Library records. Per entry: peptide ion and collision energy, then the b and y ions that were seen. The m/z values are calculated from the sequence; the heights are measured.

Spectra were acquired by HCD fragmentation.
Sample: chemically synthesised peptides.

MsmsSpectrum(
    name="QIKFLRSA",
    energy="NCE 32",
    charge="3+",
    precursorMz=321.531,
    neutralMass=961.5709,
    peak_mz=np.array([177.087,223.640,242.150,297.174,333.188,361.221,393.753,437.269,446.272,593.341,721.436]),
    intensity=np.array([85,9,9,8,967,58,10,29,999,759,125]),
    annotation=["y2","y4++","b2","y5++","y3","y6++","b6++","b7++","y4","y5","y6"]
)

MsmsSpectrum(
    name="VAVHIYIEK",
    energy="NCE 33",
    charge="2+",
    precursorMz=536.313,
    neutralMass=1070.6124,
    peak_mz=np.array([147.113,171.113,260.666,270.181,276.155,342.197,389.239,401.727,407.240,451.261,486.779,520.324,552.303,665.387,683.388,796.472,802.446,901.514,925.514,972.551]),
    intensity=np.array([423,523,2,32,258,10,143,999,341,384,368,310,465,433,303,99,457,166,43,93]),
    annotation=["y1","b2","b5++","b3","y2","b6++","y3","y6++","b4","y7++","y8++","b5","y4","y5","b6","b7","y6","y7","b8","y8"]
)

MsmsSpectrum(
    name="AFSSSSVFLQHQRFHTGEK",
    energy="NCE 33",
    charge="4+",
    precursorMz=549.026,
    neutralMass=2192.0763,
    peak_mz=np.array([147.113,191.099,219.113,333.177,434.225,501.759,509.932,542.955,570.289,571.283,600.976,629.987,634.318,658.998,690.860,718.352,764.394,813.929,857.445,874.453,880.437,900.961,944.477,987.993,1002.512,1139.570]),
    intensity=np.array([313,75,349,112,215,45,95,49,236,77,75,65,155,49,301,62,999,245,374,47,101,452,150,50,62,59]),
    annotation=["y1","y5+++","b2","y3","y4","y8++","y12+++","y13+++","y9++","y5","y15+++","y16+++","y10++","y17+++","y11++","y6","y12++","y13++","y14++","y7","b15++","y15++","y16++","y17++","y8","y9"]
)

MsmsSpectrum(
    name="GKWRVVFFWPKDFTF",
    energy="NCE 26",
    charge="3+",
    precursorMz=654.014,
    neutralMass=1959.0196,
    peak_mz=np.array([166.086,186.124,267.134,314.190,363.724,377.692,437.258,470.732,510.793,603.832,652.359,657.324,726.441,754.377,773.919,847.454,873.509,887.959,897.978,940.456,1020.578,1087.525,1206.657]),
    intensity=np.array([849,105,126,35,155,211,157,89,337,752,34,32,136,999,108,212,168,204,678,161,286,82,202]),
    annotation=["y1","b2","y2","b5++","b6++","y6++","b7++","y7++","b8++","b9++","b10++","y5","b6","y6","b12++","b13++","b7","y13++","b14++","y7","b8","y8","b9"]
)

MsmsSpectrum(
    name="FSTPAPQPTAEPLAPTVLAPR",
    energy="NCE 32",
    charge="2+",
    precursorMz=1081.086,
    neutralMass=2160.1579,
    peak_mz=np.array([175.119,235.108,272.172,336.155,343.209,433.208,456.293,504.245,517.821,555.361,601.298,656.409,668.385,716.912,729.357,753.462,780.941,824.499,829.467,864.986,913.512,937.583,964.036,1034.636,1127.537,1163.678,1234.715,1335.763,1432.816,1560.874,1657.927,1728.964,1826.017]),
    intensity=np.array([25,20,132,28,97,16,73,65,37,20,8,14,6,320,40,402,9,124,222,28,127,38,38,999,17,214,167,68,939,43,273,32,12]),
    annotation=["y1","b2","y2","b3","y3","b4","y4","b5","y10++","y5","b6","y6","y13++","y14++","b7","y7","y15++","y8","y16++","y17++","y18++","y9","y19++","y10","b11","y11","y12","y13","y14","y15","y16","y17","y18"]
)

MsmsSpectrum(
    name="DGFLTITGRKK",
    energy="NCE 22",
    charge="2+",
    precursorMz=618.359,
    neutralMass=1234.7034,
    peak_mz=np.array([147.113,275.208,320.124,402.259,431.309,433.208,458.801,488.330,532.335,534.256,545.306,560.846,589.378,647.340,702.462,748.388,803.510,916.594,961.510,1089.605]),
    intensity=np.array([469,92,474,71,52,251,370,224,136,172,135,999,612,227,528,74,779,147,74,226]),
    annotation=["y1","y2","b3","y7++","y3","b4","y8++","y4","y9++","b5","b10++","y10++","y5","b6","y6","b7","y7","y8","b9","b10"]
)

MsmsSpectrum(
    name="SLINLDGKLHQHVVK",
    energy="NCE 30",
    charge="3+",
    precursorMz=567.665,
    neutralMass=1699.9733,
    peak_mz=np.array([147.113,173.128,201.123,246.181,314.207,345.250,374.217,428.250,430.759,482.309,523.317,541.334,546.314,580.830,610.367,637.372,656.361,678.873,694.394,728.407,747.426,750.936,777.941,807.478,860.510,1045.626,1160.653]),
    intensity=np.array([155,999,477,114,65,38,8,21,8,48,159,11,33,225,48,272,11,34,772,27,81,749,23,19,47,30,23]),
    annotation=["y1","y3++","b2","y2","b3","y3","y6++","b4","y7++","y4","y9++","b5","b10++","y10++","y5","y11++","b6","b12++","y12++","b13++","y6","y13++","b14++","y14++","y7","y9","y10"]
)

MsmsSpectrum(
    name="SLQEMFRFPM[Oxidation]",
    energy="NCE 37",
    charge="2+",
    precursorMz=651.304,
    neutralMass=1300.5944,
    peak_mz=np.array([166.053,201.123,263.106,329.182,410.174,458.225,566.276,713.344,844.384,892.435,973.427,1039.503,1101.486]),
    intensity=np.array([305,418,999,222,147,154,412,701,748,405,571,74,263]),
    annotation=["y1","b2","y2","b3","y3","b4","y4","y5","y6","b7","y7","b8","y8"]
)

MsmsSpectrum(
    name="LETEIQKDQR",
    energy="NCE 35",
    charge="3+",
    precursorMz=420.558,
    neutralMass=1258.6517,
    peak_mz=np.array([175.119,243.134,303.178,337.683,344.182,394.225,418.204,458.746,473.224,509.270,546.299,573.791,674.358,787.442,916.485]),
    intensity=np.array([176,167,999,51,65,167,191,88,31,280,338,145,449,285,90]),
    annotation=["y1","b2","y2","y5++","b3","y6++","y3","y7++","b4","y8++","y4","y9++","y5","y6","y7"]
)

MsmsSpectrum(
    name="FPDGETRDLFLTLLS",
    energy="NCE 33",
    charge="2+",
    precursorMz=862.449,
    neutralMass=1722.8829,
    peak_mz=np.array([219.134,245.128,360.155,459.701,516.243,589.777,646.320,696.843,753.385,918.395,1031.479,1178.548,1291.632,1364.742,1392.679,1479.769,1505.763]),
    intensity=np.array([947,356,295,192,952,784,999,678,258,166,808,618,574,183,766,214,503]),
    annotation=["y2","b2","b3","b8++","b9++","b10++","b11++","b12++","b13++","b8","b9","b10","b11","y12","b12","y13","b13"]
)

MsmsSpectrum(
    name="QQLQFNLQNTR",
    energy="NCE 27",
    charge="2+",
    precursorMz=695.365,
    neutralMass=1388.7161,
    peak_mz=np.array([175.119,257.124,276.167,370.208,373.201,390.210,446.735,498.267,510.765,518.268,567.307,631.352,645.336,745.395,759.378,872.462,892.464,1020.522,1114.564,1133.606,1261.665]),
    intensity=np.array([89,350,120,263,25,269,8,48,74,388,70,345,15,709,10,11,999,587,6,616,12]),
    annotation=["y1","b2","y2","b3","y6++","y3","y7++","b4","y8++","y4","y9++","y5","b5","y6","b6","b7","y7","y8","b9","y9","y10"]
)

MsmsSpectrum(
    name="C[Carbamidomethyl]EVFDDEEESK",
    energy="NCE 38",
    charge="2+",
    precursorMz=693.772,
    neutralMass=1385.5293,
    peak_mz=np.array([147.113,234.145,290.081,363.187,389.149,492.230,621.273,736.300,851.326,998.395,1097.463]),
    intensity=np.array([186,274,999,145,219,146,129,154,213,323,165]),
    annotation=["y1","y2","b2","y3","b3","y4","y5","y6","y7","y8","y9"]
)

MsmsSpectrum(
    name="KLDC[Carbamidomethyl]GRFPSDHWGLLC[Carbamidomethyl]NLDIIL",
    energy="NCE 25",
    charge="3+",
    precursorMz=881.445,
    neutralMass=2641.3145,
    peak_mz=np.array([132.102,242.186,245.186,357.213,358.270,588.777,657.306,750.346,778.857,835.399,860.455,891.941,971.956,1028.978,1085.520,1143.033,1176.547,1199.575,1201.075,1256.117,1257.617]),
    intensity=np.array([71,17,509,28,31,54,62,76,45,128,26,113,57,39,107,999,25,970,30,60,30]),
    annotation=["y1","b2","y2","b3","y3","b10++","b11++","b12++","b13++","b14++","y7","b15++","b16++","b17++","b18++","b19++","b10","b20++","y20++","b21++","y21++"]
)